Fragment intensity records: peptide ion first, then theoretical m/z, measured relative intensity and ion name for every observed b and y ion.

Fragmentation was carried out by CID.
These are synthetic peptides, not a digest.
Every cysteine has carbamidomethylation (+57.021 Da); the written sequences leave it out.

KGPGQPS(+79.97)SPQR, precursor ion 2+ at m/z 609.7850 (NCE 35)
175.12(12.0) <y1>,
234.63(2.0) <b5++>,
283.18(16.0) <b3>,
327.63(2.0) <y5++>,
340.20(33.0) <b4>,
400.23(21.0) <y3>,
440.19(7.0) <y7++>,
458.70(2.0) <b9++>,
468.26(100.0) <b5>,
487.26(49.0) <y4>,
517.23(13.0) <y9++>,
522.73(13.0) <b10++>,
545.74(61.0) <y10++>,
565.31(29.0) <b6>,
654.26(26.0) <y5>,
732.31(26.0) <b7>,
751.31(50.0) <y6>,
819.34(11.0) <b8>,
879.37(7.0) <y7>,
936.39(10.0) <y8>,
1044.45(17.0) <b10>,
1090.47(6.0) <y10>

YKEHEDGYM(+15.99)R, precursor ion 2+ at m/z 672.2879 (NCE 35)
292.17(36.4) <b2>,
421.21(45.5) <b3>,
430.18(22.7) <b7++>,
462.19(13.6) <y7++>,
542.24(86.4) <y4>,
558.27(18.2) <b4>,
585.23(18.2) <b9++>,
590.76(45.5) <y9++>,
657.27(100.0) <y5>,
687.31(18.2) <b5>,
786.31(50.0) <y6>,
802.34(81.8) <b6>,
859.36(45.5) <b7>,
923.37(72.7) <y7>,
1022.42(4.5) <b8>,
1052.41(81.8) <y8>,
1169.46(9.1) <b9>

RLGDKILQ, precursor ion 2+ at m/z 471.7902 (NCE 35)
147.08(31.0) <y1>,
260.16(40.0) <y2>,
270.19(2.0) <b2>,
327.21(4.0) <b3>,
337.20(2.0) <y6++>,
342.21(15.0) <b6++>,
373.24(5.0) <y3>,
393.74(1.0) <y7++>,
398.76(53.0) <b7++>,
442.24(45.0) <b4>,
501.34(13.0) <y4>,
570.34(23.0) <b5>,
673.39(2.0) <y6>,
683.42(62.0) <b6>,
786.47(3.0) <y7>,
796.50(100.0) <b7>

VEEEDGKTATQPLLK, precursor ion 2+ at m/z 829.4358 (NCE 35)
260.20(6.8) <y2>,
358.16(8.0) <b3>,
373.28(4.5) <y3>,
394.18(2.3) <b7++>,
444.70(3.4) <b8++>,
470.33(61.4) <y4>,
487.20(9.1) <b4>,
500.31(1.1) <y9++>,
528.82(6.8) <y10++>,
530.74(3.4) <b10++>,
586.34(10.2) <y11++>,
594.77(4.5) <b11++>,
598.39(8.0) <y5>,
602.23(21.6) <b5>,
643.30(10.2) <b12++>,
650.86(13.6) <y12++>,
659.25(5.7) <b6>,
699.44(29.5) <y6>,
715.38(100.0) <y13++>,
756.38(4.5) <b14++>,
770.48(45.5) <y7>,
779.90(22.7) <y14++>,
787.35(20.5) <b7>,
871.52(92.0) <y8>,
888.39(17.0) <b8>,
959.43(11.4) <b9>,
999.62(13.6) <y9>,
1056.64(64.8) <y10>,
1060.48(10.2) <b10>,
1171.67(31.8) <y11>,
1188.54(52.3) <b11>,
1300.71(5.7) <y12>,
1398.67(13.6) <b13>,
1429.75(8.0) <y13>,
1511.76(13.6) <b14>

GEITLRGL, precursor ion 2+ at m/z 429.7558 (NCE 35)
132.10(2.0) <y1>,
187.07(30.0) <b2>,
189.12(16.0) <y2>,
229.66(4.0) <y4++>,
280.18(1.0) <y5++>,
300.16(31.0) <b3>,
335.70(2.0) <b6++>,
336.72(58.0) <y6++>,
345.22(21.0) <y3>,
364.21(2.0) <b7++>,
401.20(25.0) <b4>,
458.31(29.0) <y4>,
514.29(9.0) <b5>,
559.36(100.0) <y5>,
670.39(28.0) <b6>,
672.44(59.0) <y6>,
727.41(6.0) <b7>

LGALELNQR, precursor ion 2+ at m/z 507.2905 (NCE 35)
171.11(16.0) <b2>,
175.12(8.0) <y1>,
242.15(29.0) <b3>,
303.18(10.0) <y2>,
330.18(2.0) <y5++>,
355.23(16.0) <b4>,
386.72(10.0) <y6++>,
417.22(41.0) <y3>,
422.24(20.0) <y7++>,
450.75(47.0) <y8++>,
484.28(35.0) <b5>,
530.30(71.0) <y4>,
597.36(16.0) <b6>,
659.35(100.0) <y5>,
711.40(4.0) <b7>,
772.43(40.0) <y6>,
839.46(5.0) <b8>,
843.47(21.0) <y7>,
900.49(13.0) <y8>

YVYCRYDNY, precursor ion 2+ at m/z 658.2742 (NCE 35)
263.14(24.0) <b2>,
296.12(7.0) <y2>,
411.15(3.0) <y3>,
426.20(6.0) <b3>,
510.72(2.0) <b7++>,
527.21(42.0) <y7++>,
567.74(20.0) <b8++>,
574.21(4.0) <y4>,
576.74(4.0) <y8++>,
586.23(7.0) <b4>,
730.32(12.0) <y5>,
742.33(11.0) <b5>,
890.35(25.0) <y6>,
905.40(13.0) <b6>,
1020.42(22.0) <b7>,
1053.41(100.0) <y7>,
1134.47(8.0) <b8>,
1152.48(3.0) <y8>

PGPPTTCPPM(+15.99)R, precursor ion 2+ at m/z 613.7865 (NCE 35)
488.22(2.0) <y8++>,
516.26(9.0) <y4>,
536.75(100.0) <y9++>,
565.26(7.0) <y10++>,
676.29(3.0) <y5>,
711.31(4.0) <b7>,
777.34(3.0) <y6>,
878.39(1.0) <y7>,
975.44(9.0) <y8>

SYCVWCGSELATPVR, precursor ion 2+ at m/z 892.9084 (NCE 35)
371.24(85.0) <y3>,
411.13(13.0) <b3>,
472.29(100.0) <y4>,
510.20(13.0) <b4>,
543.32(39.0) <y5>,
638.31(5.0) <y11++>,
656.41(31.0) <y6>,
696.28(15.0) <b5>,
767.86(38.0) <y13++>,
785.45(15.0) <y7>,
849.39(4.0) <y14++>,
856.31(20.0) <b6>,
872.48(13.0) <y8>,
913.33(4.0) <b7>,
929.51(48.0) <y9>,
1000.37(7.0) <b8>,
1089.54(53.0) <y10>,
1129.41(15.0) <b9>,
1242.49(24.0) <b10>,
1275.61(68.0) <y11>,
1313.53(64.0) <b11>,
1374.68(16.0) <y12>,
1414.58(60.0) <b12>,
1534.71(1.0) <y13>,
1610.70(7.0) <b14>